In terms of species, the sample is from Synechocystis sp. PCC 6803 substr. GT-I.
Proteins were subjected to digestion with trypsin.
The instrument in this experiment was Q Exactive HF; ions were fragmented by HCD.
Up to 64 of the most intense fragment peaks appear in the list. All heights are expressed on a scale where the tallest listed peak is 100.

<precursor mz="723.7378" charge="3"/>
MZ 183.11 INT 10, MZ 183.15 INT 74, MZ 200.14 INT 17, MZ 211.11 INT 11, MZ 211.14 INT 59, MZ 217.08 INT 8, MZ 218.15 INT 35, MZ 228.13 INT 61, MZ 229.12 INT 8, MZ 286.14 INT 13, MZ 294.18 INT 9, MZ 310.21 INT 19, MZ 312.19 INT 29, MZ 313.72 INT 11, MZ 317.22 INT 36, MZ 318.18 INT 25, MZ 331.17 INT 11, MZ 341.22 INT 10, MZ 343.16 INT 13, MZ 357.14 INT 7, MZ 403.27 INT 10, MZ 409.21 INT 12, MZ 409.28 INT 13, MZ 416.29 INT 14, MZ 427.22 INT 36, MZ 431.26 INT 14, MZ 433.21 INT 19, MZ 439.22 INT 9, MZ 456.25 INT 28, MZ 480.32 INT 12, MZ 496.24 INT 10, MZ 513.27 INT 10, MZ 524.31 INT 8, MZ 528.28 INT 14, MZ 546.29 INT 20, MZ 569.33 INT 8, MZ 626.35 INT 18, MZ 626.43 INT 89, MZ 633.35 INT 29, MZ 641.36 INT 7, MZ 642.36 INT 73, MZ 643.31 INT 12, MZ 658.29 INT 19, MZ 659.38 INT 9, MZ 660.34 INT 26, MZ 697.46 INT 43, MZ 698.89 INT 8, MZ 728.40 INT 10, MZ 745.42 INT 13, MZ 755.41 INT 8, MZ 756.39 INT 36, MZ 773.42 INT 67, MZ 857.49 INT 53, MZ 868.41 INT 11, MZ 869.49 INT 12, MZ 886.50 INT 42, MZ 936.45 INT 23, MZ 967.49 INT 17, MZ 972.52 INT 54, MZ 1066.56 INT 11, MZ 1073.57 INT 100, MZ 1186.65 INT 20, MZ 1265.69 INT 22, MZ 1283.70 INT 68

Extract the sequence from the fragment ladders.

Neutral mass 2168.192 Da (precursor m/z 723.7378, 3+).

y ladder, read from the C-terminal end, beginning with water plus a proton (19.018):
y2 218.15: +199.13 = a gap that could be A + K
y3 317.22: +99.07 = V
y4 416.29: +99.07 = V
y6 626.43: +210.14 = a gap that could be L/I + P
y7 697.46: +71.03 = A
y8 857.49: +160.03 = C(+57.02)
y9 972.52: +115.03 = D
y10 1073.57: +101.05 = T
y11 1186.65: +113.08 = L/I
y12 1283.70: +97.05 = P
Spacing between the final y ion and MH+: 885.50 = a stretch that the mass alone does not identify

b ions: N-terminus first, starting mass one proton (1.007):
b2 228.13: +227.12 = a gap that could be A + R, or L/I + N, or Q + V
b3 341.22: +113.09 = L/I
b4 456.25: +115.03 = D
b5 569.33: +113.08 = L/I
b6 626.35: +57.02 = G
b7 773.42: +147.07 = F
b8 886.50: +113.08 = L/I

Combined: <gap 227.12>LDLGFLPLTDC(+57.02)A<gap 210.14>VV<gap 199.13>. These steps give only the mass of each gap. Leu and Ile weigh the same, so both are written L.

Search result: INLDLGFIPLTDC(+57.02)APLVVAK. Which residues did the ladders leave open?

IN accounts for the 227.12 gap (calc. 227.127).
PL accounts for the 210.14 gap (calc. 210.137).
AK accounts for the 199.13 gap (calc. 199.132).
The peptide's calculated mass is 2168.192 Da.

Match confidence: almost certain
Fragment ions: y10 (1073.57); y6 (626.43); int(IP-CO) (183.15); y12++ (642.36); y12 (1283.70); b7 (773.42); b2 (228.13); int(IP) (211.14); y9 (972.52); y8 (857.49); y7 (697.46); b8 (886.50); y3 (317.22); b7-NH3 (756.39); int(PLTD) (427.22); y2 (218.15); y12-H2O++ (633.35); int(PLT) (312.19); b4 (456.25); int(LGF) (318.18); y12-H2O (1265.69); y11 (1186.65); int(PLTDC(+57.02)A) (658.29); int(DLGF) (433.21); int(PLV) (310.21); b6 (626.35); a2 (200.14); int(LGFI) (431.26); y10-H2O++ (528.28); y4 (416.29); int(PLVV) (409.28); int(NLD) (343.16); int(DLG) (286.14); a7 (745.42); int(PLVVA) (480.32); y6++ (313.72); b2-NH3 (211.11); b3 (341.22); int(PLT-H2O) (294.18); b4-NH3 (439.22); b7-H2O (755.41); int(LD) (229.12); y13++ (698.89); b5 (569.33); int(TD) (217.08)